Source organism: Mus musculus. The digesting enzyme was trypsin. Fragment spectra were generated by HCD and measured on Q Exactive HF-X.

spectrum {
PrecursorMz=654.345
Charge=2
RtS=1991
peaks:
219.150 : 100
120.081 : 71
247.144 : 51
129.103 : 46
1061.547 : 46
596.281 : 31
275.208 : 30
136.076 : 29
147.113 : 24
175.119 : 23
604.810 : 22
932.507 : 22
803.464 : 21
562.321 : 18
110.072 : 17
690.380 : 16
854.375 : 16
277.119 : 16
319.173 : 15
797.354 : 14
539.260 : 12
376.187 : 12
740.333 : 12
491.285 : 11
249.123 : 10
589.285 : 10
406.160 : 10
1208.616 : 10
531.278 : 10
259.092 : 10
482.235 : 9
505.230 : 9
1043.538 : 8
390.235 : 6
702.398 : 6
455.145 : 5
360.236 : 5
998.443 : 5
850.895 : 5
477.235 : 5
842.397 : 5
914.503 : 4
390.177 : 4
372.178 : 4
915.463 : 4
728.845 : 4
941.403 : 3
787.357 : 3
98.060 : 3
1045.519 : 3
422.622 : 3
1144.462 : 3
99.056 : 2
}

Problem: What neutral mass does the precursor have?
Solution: Mass (neutral) 1306.675 Da, computed as (m/z − 1.00728) × 2.

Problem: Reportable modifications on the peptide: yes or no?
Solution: Nope.

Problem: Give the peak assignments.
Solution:
| m/z | ion |
|---|---|
| 147.113 | y1 |
| 275.208 | y2 |
| 390.235 | y3 |
| 491.285 | y4 |
| 562.321 | y5 |
| 690.380 | y6 |
| 803.464 | y7 |
| 932.507 | y8 |
| 1061.547 | y9 |
| 531.278 | y9^2+ |
| 1208.616 | y10 |
| 604.810 | y10^2+ |
| 247.144 | b2 |
| 376.187 | b3 |
| 505.230 | b4 |
| 129.103 | y1-H2O |
| 914.503 | y8-H2O |
| 1043.538 | y9-H2O |
| 219.150 | a2 |
| 477.235 | a4 |
| 249.123 | int FE-CO |
| 259.092 | int EE |
| 277.119 | int FE |
| 372.178 | int EEL |
| 406.160 | int FEE |
| 120.081 | Imm-F |

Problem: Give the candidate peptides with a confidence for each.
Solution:
1. VFEELQATDKK (99%)

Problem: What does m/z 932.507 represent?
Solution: For m/z 932.507, the assignment is y8: the last 8 residues (ELQATDKK), charge 1+.

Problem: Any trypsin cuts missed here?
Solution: 1 found, after K10.